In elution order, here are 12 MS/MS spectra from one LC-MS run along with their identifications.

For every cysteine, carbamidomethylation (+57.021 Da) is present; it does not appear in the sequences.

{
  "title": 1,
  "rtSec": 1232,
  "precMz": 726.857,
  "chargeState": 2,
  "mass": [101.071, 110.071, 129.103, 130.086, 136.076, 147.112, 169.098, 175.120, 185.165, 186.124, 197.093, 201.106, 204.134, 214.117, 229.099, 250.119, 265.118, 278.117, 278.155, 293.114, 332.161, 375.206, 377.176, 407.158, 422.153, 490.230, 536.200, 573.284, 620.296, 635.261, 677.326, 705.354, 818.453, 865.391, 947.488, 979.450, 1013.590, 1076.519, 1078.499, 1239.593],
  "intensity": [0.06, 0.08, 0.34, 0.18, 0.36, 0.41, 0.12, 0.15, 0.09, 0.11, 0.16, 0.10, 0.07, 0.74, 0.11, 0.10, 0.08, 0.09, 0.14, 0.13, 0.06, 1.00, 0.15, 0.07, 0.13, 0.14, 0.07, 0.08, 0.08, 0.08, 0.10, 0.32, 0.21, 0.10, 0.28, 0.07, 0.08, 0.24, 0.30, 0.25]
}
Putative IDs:
* VNYEEISKDPMK, 99%
Ion assignments: y3 = 375.206, b2 = 214.117, y1 = 147.112, imm(Y) = 136.076, y1-18 = 129.103, y6 = 705.354, b9 = 1078.499, y8 = 947.488, y10 = 1239.593, y9 = 1076.519, y7 = 818.453, y1-17 = 130.086, b2-17 = 197.093, b3 = 377.176, y2 = 278.155, y4 = 490.230, int. YEE = 422.153, int. YE = 293.114, a2 = 186.124, int. PM = 229.099, y11^2 = 677.326, int. PM-28 = 201.106, int. YE-28 = 265.118, b5 = 635.261, y10^2 = 620.296

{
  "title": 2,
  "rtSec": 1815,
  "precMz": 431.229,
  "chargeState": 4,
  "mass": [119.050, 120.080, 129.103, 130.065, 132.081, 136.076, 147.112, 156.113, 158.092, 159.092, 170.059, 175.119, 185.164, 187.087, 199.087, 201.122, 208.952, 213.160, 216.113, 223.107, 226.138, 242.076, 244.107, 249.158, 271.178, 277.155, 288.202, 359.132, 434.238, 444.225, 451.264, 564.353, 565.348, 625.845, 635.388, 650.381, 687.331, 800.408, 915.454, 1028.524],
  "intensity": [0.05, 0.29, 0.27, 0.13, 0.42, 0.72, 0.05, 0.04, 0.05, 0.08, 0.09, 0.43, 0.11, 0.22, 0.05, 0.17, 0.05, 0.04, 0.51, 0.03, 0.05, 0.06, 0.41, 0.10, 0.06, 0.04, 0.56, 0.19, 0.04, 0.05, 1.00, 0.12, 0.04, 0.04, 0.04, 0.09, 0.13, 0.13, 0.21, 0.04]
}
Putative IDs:
* GWDIKEKDDALYLR, 99%
Ion assignments: y3 = 451.264, imm(Y) = 136.076, y2 = 288.202, a2 = 216.113, y1 = 175.119, b2 = 244.107, b3 = 359.132, y4 = 564.353, int. LY-28 = 249.158, imm(W) = 159.092, y2-17 = 271.178, y3^2 = 226.138, y1-17 = 158.092, int. LY = 277.155, y10^2 = 625.845, y5 = 635.388, y3-17 = 434.238

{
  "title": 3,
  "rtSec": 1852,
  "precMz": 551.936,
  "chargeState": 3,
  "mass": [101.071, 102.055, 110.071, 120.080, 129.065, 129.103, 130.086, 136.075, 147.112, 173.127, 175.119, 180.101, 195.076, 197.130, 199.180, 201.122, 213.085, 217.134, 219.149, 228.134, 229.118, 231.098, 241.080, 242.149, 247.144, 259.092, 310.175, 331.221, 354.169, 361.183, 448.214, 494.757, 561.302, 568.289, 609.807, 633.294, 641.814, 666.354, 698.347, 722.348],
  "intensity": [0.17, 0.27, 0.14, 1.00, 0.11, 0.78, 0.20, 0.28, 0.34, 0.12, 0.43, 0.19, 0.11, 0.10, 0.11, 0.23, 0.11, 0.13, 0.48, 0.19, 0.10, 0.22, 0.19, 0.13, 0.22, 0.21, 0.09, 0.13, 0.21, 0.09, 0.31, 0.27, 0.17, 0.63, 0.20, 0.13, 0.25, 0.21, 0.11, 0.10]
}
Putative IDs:
* EELM[Oxidation]FSLQEAERR, 99%
Ion assignments: imm(F) = 120.080, y9^2 = 568.289, y1 = 175.119, y8^2 = 494.757, a1 = 102.055, y10^2 = 641.814, int. SL = 201.122, a2 = 231.098, b3-18 = 354.169, y11-64^2 = 666.354, b2 = 259.092, b2-18 = 241.080, imm(Q) = 101.071, y10-17^2 = 633.294, int. LQ = 242.149, y2 = 331.221, int. SL-28 = 173.127, y11^2 = 698.347

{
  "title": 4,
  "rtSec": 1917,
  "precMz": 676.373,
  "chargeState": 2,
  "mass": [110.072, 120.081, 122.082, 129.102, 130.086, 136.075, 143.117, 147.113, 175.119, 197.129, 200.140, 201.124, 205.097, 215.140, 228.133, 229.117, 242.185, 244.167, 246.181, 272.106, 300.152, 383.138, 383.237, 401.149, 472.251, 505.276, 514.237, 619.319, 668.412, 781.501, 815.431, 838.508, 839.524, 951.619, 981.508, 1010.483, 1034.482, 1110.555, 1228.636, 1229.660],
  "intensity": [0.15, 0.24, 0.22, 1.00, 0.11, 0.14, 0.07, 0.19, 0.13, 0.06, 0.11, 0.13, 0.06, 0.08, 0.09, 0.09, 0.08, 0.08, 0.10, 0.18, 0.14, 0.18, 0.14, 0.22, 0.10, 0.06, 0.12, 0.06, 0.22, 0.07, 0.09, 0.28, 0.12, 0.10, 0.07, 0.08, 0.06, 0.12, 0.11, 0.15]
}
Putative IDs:
* LKEELIMNSFK, 90%
Ion assignments: y1-18 = 129.102, imm(F) = 120.081, y1 = 147.113, y9 = 1110.555, y1-17 = 130.086, b2 = 242.185, y8 = 981.508

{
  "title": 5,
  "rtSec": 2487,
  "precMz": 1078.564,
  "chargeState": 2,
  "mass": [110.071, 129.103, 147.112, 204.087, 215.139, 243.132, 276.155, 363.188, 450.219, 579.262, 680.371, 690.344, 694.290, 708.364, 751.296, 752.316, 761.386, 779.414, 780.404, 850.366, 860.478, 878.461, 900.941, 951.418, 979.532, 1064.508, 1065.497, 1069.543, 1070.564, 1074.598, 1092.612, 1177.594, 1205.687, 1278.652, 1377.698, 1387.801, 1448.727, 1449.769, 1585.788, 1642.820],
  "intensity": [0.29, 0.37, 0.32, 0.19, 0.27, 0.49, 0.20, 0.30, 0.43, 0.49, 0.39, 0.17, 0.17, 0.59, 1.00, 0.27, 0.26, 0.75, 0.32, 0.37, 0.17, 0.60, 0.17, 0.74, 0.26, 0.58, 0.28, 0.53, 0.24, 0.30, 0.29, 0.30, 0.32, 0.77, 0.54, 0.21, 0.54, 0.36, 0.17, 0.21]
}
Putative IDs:
* ELLSAGHAVTILTVGDESSEK, 99%
Ion assignments: y7 = 751.296, y12 = 1278.652, b8 = 779.414, y9 = 951.418, b9 = 878.461, b7 = 708.364, y10 = 1064.508, y14 = 1448.727, y13 = 1377.698, p-18^2 = 1069.543, y5 = 579.262, b2 = 243.132, y4 = 450.219, a7 = 680.371, y8 = 850.366, y1-18 = 129.103, y1 = 147.112, b12 = 1205.687, b11-18 = 1074.598, y11 = 1177.594, y3 = 363.188, imm(H) = 110.071, b11 = 1092.612, a2 = 215.139, b10 = 979.532, b8-18 = 761.386, b14-18 = 1387.801, y16 = 1642.820, y2 = 276.155, y18^2 = 900.941, b9-18 = 860.478, y6 = 694.290, b7-18 = 690.344, y15 = 1585.788

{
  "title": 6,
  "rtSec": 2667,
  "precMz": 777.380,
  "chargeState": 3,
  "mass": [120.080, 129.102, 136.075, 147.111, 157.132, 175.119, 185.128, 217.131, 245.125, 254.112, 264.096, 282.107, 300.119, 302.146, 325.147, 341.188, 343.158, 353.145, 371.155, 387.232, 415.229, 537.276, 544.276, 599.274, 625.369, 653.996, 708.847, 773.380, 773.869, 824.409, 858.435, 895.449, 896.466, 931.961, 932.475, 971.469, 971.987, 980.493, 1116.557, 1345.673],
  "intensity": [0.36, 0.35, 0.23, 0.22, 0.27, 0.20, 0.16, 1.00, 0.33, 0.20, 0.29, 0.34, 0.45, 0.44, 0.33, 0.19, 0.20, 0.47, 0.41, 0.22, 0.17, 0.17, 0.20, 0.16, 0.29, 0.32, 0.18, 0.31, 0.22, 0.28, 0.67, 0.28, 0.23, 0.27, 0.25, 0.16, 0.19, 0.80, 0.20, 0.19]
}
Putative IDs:
* [Gln->pyro-Glu]-QTSAPFGLEAGTAFELKEEGHK, 99%
Ion assignments: int. PF-28 = 217.131, y18^2 = 980.493, y16^2 = 858.435, b4-18 = 353.145, b3 = 300.119, int. PFG = 302.146, b4 = 371.155, imm(F) = 120.080, y1-18 = 129.102, b3-18 = 282.107, int. PF = 245.125, y14^2 = 773.380, y17^2 = 931.961, y1 = 147.111, int. PFGLE = 544.276, a4 = 343.158, y9 = 1116.557, y18-17^2 = 971.987, y12 = 1345.673, y3 = 341.188, y13^2 = 708.847, int. PFGL = 415.229, y18-18^2 = 971.469, y5 = 599.274

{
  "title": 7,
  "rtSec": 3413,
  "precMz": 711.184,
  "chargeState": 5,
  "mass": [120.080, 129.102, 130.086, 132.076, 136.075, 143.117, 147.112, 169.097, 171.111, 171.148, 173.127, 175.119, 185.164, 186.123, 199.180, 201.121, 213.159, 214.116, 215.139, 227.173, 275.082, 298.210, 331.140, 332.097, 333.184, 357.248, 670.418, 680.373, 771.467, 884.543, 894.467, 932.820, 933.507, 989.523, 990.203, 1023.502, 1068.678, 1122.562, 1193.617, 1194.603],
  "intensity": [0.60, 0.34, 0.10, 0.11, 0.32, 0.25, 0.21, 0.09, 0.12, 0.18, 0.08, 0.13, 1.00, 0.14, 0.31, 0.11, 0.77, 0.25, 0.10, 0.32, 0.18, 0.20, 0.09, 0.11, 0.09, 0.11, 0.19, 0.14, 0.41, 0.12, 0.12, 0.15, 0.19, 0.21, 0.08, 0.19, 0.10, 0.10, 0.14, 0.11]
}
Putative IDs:
* IVVNCGIGDAAQNDKGLEAAMKDIALITGQKPIK, 90%
Ion assignments: a2 = 185.164, b2 = 213.159, y7 = 771.467, y1-18 = 129.102, y29^3 = 989.523, y1 = 147.112, int. IAL = 298.210, y6 = 670.418, y27^3 = 932.820, y8 = 884.543, int. NCG = 332.097, y3 = 357.248, y1-17 = 130.086, y10 = 1068.678, int. CGI = 331.140

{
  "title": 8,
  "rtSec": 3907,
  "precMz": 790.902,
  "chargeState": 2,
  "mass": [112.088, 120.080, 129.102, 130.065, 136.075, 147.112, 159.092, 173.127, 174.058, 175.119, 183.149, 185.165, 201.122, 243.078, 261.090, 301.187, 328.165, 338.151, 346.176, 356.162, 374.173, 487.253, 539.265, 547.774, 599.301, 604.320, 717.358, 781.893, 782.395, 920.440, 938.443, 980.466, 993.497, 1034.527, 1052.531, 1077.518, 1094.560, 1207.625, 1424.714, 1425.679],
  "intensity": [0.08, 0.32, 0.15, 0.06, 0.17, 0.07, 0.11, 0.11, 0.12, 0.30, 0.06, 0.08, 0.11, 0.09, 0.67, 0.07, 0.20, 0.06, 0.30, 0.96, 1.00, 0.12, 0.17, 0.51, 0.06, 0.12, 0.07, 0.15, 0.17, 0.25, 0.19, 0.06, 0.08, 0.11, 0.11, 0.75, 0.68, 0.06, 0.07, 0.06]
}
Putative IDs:
* [Acetyl]-MSLIPSFFGNNRR, 90%
Ion assignments: b3 = 374.173, b3-18 = 356.162, y9-17 = 1077.518, y9 = 1094.560, b2 = 261.090, y9^2 = 547.774, imm(F) = 120.080, a3 = 346.176, y1 = 175.119, p-17^2 = 782.395, y9-17^2 = 539.265, p-18^2 = 781.893, b4 = 487.253, y10^2 = 604.320, b1 = 174.058, int. SL-28 = 173.127, int. SL = 201.122, b2-18 = 243.078, imm(R-17) = 112.088, y5-17 = 599.301, y8-17 = 980.466, y10 = 1207.625

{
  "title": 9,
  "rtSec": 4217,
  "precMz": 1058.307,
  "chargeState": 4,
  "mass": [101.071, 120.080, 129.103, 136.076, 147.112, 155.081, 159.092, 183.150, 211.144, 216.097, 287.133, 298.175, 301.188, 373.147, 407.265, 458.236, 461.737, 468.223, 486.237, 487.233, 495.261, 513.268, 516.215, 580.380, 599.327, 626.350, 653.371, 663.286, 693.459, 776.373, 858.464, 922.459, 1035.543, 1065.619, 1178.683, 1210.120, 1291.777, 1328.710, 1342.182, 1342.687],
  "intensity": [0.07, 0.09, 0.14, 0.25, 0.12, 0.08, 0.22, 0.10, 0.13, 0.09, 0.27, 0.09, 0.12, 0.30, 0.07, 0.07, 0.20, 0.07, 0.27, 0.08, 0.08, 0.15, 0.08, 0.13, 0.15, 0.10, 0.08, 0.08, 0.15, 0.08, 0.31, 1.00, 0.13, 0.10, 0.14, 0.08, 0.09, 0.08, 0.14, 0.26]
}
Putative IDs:
* EGWIIGKPAILLYTADAGENWDRIPLSSQLPGDM[Oxidation]VFIK, 90%
Ion assignments: y8 = 922.459, y8-64 = 858.464, b3 = 373.147, b4 = 486.237, b24^2 M+1 = 1342.687, imm(Y) = 136.076, imm(W) = 159.092, y8^2 = 461.737, int. PLSSQ = 513.268, b5 = 599.327, b11 = 1178.683, b24^2 = 1342.182, y1-18 = 129.103, y9 = 1035.543, int. IP = 211.144, y1 = 147.112, int. PLSSQL = 626.350, b10 = 1065.619, int. IP-28 = 183.150, b12 = 1291.777, imm(F) = 120.080, int. PLS = 298.175, int. SQ = 216.097, int. PG = 155.081, y5 = 653.371, y3 = 407.265, b4-18 = 468.223, a4 = 458.236, imm(Q) = 101.071

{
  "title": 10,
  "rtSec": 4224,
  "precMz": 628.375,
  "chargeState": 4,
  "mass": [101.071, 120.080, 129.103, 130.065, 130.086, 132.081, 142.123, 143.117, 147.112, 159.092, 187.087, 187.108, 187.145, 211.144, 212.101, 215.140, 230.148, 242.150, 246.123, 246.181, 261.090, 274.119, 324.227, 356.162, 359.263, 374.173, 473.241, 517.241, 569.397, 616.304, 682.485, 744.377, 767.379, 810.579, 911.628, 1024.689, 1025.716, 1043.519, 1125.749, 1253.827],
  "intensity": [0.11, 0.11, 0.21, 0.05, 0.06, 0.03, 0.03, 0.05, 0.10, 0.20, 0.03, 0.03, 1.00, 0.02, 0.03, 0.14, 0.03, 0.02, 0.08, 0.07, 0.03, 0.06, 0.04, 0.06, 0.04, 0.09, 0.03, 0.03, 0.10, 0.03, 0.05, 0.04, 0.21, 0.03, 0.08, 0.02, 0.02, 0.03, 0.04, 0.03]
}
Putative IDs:
* TLSWKDVQWLQTITKLPILVK, 99%
Ion assignments: a2 = 187.145, y1-18 = 129.103, imm(W) = 159.092, b2 = 215.140, imm(Q) = 101.071, y1 = 147.112, y5 = 569.397, y8 = 911.628, int. SW-28 = 246.123, y2 = 246.181, int. SW = 274.119, y1-17 = 130.086, y6 = 682.485, int. LPI = 324.227, y3 = 359.263, y10 = 1125.749, y7 = 810.579, int. TK = 230.148, int. SWKD = 517.241, y11 = 1253.827, int. LP = 211.144, int. LQ = 242.150

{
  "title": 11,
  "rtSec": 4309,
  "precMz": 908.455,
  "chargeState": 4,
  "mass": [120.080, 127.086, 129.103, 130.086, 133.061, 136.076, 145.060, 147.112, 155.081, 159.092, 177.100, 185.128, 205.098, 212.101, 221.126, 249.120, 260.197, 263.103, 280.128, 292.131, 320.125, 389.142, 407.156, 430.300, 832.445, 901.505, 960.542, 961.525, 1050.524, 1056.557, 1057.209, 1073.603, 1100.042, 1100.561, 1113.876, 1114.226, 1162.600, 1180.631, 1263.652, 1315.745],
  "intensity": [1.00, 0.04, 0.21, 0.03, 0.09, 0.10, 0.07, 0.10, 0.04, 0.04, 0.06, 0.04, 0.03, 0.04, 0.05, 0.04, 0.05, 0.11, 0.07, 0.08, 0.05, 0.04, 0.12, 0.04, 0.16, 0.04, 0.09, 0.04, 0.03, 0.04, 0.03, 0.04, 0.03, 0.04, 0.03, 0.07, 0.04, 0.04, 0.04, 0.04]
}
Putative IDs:
* SGFDGPWTQEPLKFDNSYFVELLKGESEGLLK, 90%
Ion assignments: imm(F) = 120.080, y1-18 = 129.103, y8 = 832.445, b4 = 407.156, int. FD = 263.103, y1 = 147.112, imm(Y) = 136.076, y9 = 960.542, b3 = 292.131, b2 = 145.060, int. GF-28 = 177.100, int. GFD = 320.125, y2 = 260.197, y10 = 1073.603, y27^3 = 1056.557, int. GP = 155.081, imm(W) = 159.092, int. GP-28 = 127.086, y4 = 430.300, b4-18 = 389.142, y12 = 1315.745, y29^3 = 1113.876, y1-17 = 130.086, int. GF = 205.098

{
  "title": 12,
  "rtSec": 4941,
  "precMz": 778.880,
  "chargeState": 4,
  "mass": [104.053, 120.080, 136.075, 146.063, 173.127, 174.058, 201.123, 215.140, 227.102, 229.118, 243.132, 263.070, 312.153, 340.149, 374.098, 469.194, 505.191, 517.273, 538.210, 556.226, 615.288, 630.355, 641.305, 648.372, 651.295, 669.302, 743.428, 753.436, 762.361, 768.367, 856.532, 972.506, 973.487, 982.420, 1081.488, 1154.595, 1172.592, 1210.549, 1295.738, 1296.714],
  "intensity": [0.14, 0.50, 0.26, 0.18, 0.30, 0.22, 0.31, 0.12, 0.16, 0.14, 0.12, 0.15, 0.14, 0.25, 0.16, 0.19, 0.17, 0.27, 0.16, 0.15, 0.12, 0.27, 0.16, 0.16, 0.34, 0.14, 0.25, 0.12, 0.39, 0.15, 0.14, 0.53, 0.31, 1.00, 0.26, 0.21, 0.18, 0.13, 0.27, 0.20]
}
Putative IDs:
* [Acetyl]-MDLGRFPIISILEDM[Oxidation]LEVPEDHNNEK, 90%
Ion assignments: y8 = 982.420, b8 = 972.506, imm(F) = 120.080, b6 = 762.361, int. IS = 201.123, int. IS-28 = 173.127, y9 = 1081.488, b1 = 174.058, b10-18 = 1154.595, b10 = 1172.592, a1 = 146.063, int. LEDM[Oxidation] = 505.191, int. PE = 227.102, y5 = 641.305, int. DM[Oxidation] = 263.070, y5-18^2 = 312.153, int. DL = 229.118, imm(M) = 104.053, y10 = 1210.549, int. LE = 243.132, b5 = 615.288, int. LE-28 = 215.140

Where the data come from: The biological material was derived from Arabidopsis thaliana. The study asks how heat stress changes the nuclear proteome of Arabidopsis seedlings. Nuclei were isolated from 15-day-old Col-0 seedlings at 22 °C, after 37 °C for 4 h or 24 h, and after 24 h recovery at 22 °C, with three biological replicates each, and analysed by label-free quantification. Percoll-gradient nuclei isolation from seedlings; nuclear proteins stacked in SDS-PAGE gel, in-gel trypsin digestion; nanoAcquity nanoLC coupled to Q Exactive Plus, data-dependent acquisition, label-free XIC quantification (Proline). The sample: strain: Col-0; material: seedling nuclei; time: 15-day-old seedlings; medium: MS medium with 1% sucrose; extract: nuclear protein extract. Digestion: trypsin. Analysis was carried out on Q Exactive Plus.